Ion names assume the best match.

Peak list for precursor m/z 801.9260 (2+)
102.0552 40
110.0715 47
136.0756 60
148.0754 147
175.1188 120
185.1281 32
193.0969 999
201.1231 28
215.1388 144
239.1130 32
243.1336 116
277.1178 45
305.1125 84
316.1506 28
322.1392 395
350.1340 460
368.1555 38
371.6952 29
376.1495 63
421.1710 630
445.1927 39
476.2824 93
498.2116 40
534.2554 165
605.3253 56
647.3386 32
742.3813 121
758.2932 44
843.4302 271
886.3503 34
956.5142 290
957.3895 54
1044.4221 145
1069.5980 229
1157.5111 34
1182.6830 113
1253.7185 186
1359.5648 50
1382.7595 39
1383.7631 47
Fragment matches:
102.0552,imm E
110.0715,imm H
136.0756,imm Y
175.1188,y1
185.1281,AL internal
193.0969,a1
201.1231,SI internal
215.1388,LT internal
239.1130,TH internal
322.1392,a2
350.1340,b2
368.1555,THE internal
371.6952,y6²⁺
421.1710,b3
476.2824,y4
534.2554,b4
605.3253,y5
647.3386,b5
742.3813,y6
843.4302,y7
956.5142,y8
1069.5980,y9
1182.6830,y10
1253.7185,y11
1382.7595,y12
1383.7631,y12 iso1
Best match: [Carbamidomethyl]-YEALLLTHETSIR (good, 85%)
Mods: carbamidomethylation on the N-terminus | Formula: C71H115N19O23 | Precursor error: -2.4 ppm | Matched intensity: 84% | Bonds covered: 10 of 12 | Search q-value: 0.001

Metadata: The sample analysed here came from Mus musculus. Citrated plasma diluted, heparin affinity chromatography, 2 M NaCl eluate adsorbed on StrataClean beads, on-bead trypsin digestion, yeast enolase spike; nanoLC C18 2 h gradient, Q Exactive top10 data-dependent acquisition, Top3 label-free quantification. Conditions of this sample: strain: CD1; material: plasma; extract: heparin-bound fraction; health: normal pancreas. Proteins were cut into peptides with trypsin. The mass spectrometer used for acquisition was Q Exactive.